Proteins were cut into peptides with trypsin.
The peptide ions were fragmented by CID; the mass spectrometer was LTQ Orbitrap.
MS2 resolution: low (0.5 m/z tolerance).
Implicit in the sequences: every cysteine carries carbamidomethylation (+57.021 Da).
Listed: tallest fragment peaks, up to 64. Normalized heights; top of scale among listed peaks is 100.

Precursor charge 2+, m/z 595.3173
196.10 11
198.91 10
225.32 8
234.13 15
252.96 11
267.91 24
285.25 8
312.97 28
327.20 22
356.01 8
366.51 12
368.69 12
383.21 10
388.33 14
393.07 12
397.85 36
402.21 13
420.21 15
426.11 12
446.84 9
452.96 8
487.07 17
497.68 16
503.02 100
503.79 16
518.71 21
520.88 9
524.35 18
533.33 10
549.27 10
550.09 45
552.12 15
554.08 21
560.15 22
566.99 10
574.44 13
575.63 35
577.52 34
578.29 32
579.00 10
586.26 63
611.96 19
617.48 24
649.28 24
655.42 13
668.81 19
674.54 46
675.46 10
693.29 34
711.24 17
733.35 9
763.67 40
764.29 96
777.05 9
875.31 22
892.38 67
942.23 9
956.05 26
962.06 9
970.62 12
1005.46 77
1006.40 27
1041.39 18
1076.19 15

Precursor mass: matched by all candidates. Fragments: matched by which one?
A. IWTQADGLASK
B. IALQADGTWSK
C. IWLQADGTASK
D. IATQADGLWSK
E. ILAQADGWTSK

(B)
Matches (b and y ions) = 3 for A, 15 for B, 7 for C, 9 for D and 12 for E.

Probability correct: 99%
Assigned peaks: [(764.29, "y(7)"), (1005.46, "y(9)"), (892.38, "y(8)"), (586.26, "parent-H2O^2"), (693.29, "y(6)"), (578.29, "y(5)"), (1006.40, "y(9)+i"), (420.21, "y(3)"), (234.13, "y(2)"), (402.21, "y(3)-H2O"), (426.11, "b(4)"), (446.84, "y(8)^2")]